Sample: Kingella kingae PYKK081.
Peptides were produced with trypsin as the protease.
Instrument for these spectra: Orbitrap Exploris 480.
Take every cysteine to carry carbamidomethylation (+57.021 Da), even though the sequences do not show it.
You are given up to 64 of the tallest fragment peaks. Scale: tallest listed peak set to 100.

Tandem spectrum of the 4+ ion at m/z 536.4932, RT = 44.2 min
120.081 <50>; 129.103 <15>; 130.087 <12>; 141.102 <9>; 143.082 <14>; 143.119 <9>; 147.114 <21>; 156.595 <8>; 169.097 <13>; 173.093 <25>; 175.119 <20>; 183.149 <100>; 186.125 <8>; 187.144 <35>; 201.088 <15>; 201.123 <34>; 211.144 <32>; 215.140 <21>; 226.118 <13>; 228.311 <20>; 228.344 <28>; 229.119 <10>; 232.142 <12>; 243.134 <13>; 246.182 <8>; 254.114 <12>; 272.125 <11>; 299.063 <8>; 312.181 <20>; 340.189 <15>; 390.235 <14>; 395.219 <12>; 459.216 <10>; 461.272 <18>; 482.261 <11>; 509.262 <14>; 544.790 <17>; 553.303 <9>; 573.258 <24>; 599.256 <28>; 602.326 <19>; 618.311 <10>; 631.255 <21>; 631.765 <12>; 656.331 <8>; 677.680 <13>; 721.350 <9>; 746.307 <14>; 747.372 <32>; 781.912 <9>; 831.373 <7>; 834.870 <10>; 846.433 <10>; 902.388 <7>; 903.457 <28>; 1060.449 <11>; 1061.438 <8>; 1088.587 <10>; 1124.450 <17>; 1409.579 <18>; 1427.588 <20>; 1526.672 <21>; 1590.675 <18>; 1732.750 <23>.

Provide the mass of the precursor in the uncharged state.
By the relation M = (m/z − 1.00728) × 4, M is 2141.944 Da.

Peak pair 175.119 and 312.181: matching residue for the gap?
Observed difference: 137.062. Matching residue: histidine (H). Residue mass: 137.059.

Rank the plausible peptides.
1) PIEAAAVTEHDDSSFNM[Oxidation]HR (confidence 0.99)

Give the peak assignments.
175.119 -> y1, 312.181 -> y2, 156.595 -> y2²⁺, 459.216 -> y3, 573.258 -> y4, 1124.450 -> y9, 631.255 -> y10²⁺, 746.307 -> y12²⁺, 1590.675 -> y13, 831.373 -> y14²⁺, 1732.750 -> y15, 902.388 -> y16²⁺, 211.144 -> b2, 340.189 -> b3, 482.261 -> b5, 553.303 -> b6, 395.219 -> y3-CH4SO, 509.262 -> y4-CH4SO, 656.331 -> y5-CH4SO, 1060.449 -> y9-CH4SO, 599.256 -> y10-CH4SO²⁺, 1526.672 -> y13-CH4SO, 183.149 -> a2, 254.114 -> int EAA-H2O, 272.125 -> int EAA, 120.081 -> imm F